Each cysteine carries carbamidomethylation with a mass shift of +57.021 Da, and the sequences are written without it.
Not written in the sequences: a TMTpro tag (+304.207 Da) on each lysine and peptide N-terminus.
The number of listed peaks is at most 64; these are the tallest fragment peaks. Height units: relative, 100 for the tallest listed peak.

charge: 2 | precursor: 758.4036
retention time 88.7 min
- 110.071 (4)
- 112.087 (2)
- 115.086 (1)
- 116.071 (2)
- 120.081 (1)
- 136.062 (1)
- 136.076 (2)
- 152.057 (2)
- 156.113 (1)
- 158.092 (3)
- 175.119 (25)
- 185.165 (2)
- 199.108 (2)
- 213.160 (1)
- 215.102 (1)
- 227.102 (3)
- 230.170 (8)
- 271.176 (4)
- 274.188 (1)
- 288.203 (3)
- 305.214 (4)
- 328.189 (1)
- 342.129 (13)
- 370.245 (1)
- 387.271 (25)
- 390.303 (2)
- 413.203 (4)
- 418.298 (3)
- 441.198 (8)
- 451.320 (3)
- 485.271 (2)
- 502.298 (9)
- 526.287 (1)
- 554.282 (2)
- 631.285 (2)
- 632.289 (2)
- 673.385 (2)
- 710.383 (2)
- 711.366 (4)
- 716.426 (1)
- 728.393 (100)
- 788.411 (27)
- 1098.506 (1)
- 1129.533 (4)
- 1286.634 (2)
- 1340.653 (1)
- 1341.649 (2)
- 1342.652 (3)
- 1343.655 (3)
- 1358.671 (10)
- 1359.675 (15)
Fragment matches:
175.119: y1 +R
288.203: y2 +I
387.271: y3 +V
502.298: y4 +D
728.393: y6 +PE
1098.506: y10
418.298: b1 +L
673.385: b4 +N[Ammonia-loss]GT
788.411: b5 +D
1129.533: b8 +PED
158.092: y1-NH3
271.176: y2-NH3
370.245: y3-NH3
485.271: y4-NH3
710.383: y6-H2O
711.366: y6-NH3
390.303: a1
185.165: int VI-CO
199.108: int PE-CO
213.160: int VI
215.102: int DV
227.102: int PE
328.189: int DVI
342.129: int DPE
441.198: int PEDV
554.282: int PEDVI
112.087: Imm-R-NH3
305.214: tag ion
Candidate: LN[Ammonia-loss]GTDPEDVIR [0.70]
Measured neutral mass: 1514.793 Da

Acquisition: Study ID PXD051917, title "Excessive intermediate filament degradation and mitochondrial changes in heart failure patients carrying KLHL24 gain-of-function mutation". The sample originates from Homo sapiens. The protein sample was treated with trypsin for digestion. The spectra come from Orbitrap Exploris 480, and fragmentation was by HCD.